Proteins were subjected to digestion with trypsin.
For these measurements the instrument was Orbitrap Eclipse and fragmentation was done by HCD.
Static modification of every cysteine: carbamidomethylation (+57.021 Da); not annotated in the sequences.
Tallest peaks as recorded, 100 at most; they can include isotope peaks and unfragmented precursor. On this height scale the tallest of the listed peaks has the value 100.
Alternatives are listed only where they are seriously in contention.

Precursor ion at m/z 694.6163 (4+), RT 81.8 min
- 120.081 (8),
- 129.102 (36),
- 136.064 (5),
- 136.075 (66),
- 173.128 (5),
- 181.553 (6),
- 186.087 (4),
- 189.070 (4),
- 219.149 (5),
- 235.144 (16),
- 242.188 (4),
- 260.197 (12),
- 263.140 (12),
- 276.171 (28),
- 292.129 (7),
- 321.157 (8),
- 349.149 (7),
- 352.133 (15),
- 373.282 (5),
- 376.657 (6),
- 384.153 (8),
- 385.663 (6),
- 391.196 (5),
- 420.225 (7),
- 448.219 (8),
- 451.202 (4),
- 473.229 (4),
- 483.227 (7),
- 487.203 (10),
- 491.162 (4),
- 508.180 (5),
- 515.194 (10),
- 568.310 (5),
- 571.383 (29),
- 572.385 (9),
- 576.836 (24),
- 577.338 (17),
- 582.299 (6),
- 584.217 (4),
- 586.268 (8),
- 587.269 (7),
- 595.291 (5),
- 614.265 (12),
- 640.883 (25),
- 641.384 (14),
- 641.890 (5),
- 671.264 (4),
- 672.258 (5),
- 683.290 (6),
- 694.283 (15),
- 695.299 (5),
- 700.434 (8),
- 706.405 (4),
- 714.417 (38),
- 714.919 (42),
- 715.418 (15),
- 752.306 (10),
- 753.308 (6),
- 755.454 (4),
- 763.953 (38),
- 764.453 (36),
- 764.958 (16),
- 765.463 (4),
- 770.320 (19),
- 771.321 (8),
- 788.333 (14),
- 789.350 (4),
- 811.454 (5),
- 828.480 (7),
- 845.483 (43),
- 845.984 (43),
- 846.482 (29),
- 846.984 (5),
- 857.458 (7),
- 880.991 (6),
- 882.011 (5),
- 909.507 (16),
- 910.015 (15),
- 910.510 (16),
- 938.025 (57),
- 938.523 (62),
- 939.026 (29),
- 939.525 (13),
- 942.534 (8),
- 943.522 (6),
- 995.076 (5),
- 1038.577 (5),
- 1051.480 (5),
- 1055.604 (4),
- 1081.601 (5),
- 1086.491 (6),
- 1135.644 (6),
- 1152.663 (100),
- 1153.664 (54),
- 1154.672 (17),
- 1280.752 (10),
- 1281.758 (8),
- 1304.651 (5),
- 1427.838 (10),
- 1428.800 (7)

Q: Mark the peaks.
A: 260.197 y2 +LK, 373.282 y3 +I, 571.383 y5 +PT, 700.434 y6 +E, 828.480 y7 +Q, 942.534 y8 +N, 1055.604 y9 +L, 1152.663 y10 +P, 576.836 y10²⁺, 1280.752 y11 +K, 640.883 y11²⁺, 1427.838 y12 +F, 714.417 y12²⁺, 763.953 y13²⁺ +V, 845.483 y14²⁺ +Y, 880.991 y15²⁺ +A, 909.507 y16²⁺ +G, 938.025 y17²⁺ +G, 1081.601 y20²⁺ +SSI, 189.070 b2 +MG, 352.133 b3 +Y, 515.194 b4 +Y, 614.265 b5 +V, 788.333 b7 +SS, 1086.491 b11, 129.102 y1-H2O, 242.188 y2-H2O, 811.454 y7-NH3, 1038.577 y9-NH3, 1135.644 y10-NH3, 683.290 b6-H2O, 770.320 b7-H2O, 487.203 a4, 586.268 a5, 186.087 GGA internal, 235.144 YV-CO internal, 263.140 YV internal, 276.171 FK internal, 292.129 GAY internal, 349.149 GGAY internal, 384.153 GYY internal, 391.196 GAYV internal, 483.227 GYYV internal, 120.081 Imm-F, 136.075 Imm-Y, 572.385 y5 iso1, 577.338 y10²⁺ iso1, 641.384 y11²⁺ iso1, 641.890 y11²⁺ iso2, 714.919 y12²⁺ iso1, 715.418 y12²⁺ iso2, 764.453 y13²⁺ iso1, 764.958 y13²⁺ iso2, 765.463 y13²⁺ iso3, 771.321 b7-H2O iso1, 845.984 y14²⁺ iso1, 846.482 y14²⁺ iso2, 846.984 y14²⁺ iso3, 910.015 y16²⁺ iso1, 910.510 y16²⁺ iso2, 938.523 y17²⁺ iso1, 939.026 y17²⁺ iso2, 939.525 y17²⁺ iso3, 1153.664 y10 iso1, 1154.672 y10 iso2, 1281.758 y11 iso1

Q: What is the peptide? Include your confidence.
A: MGYYVSSIGGAYVFKPLNQEPTILK (prob. 0.99)

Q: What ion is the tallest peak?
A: m/z 1152.663 is labelled y10, which refers to the last 10 residues (PLNQEPTILK), charge 1+.

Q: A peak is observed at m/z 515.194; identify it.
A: m/z 515.194, ion b4, the first 4 residues (MGYY), charge 1+.

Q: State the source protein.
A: Alpha-mannosidase (A0A0K2U4U2), residues 598 to 622 (shared; other genes: 1).

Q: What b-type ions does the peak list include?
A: b2, b3, b4, b5, b7 and b11.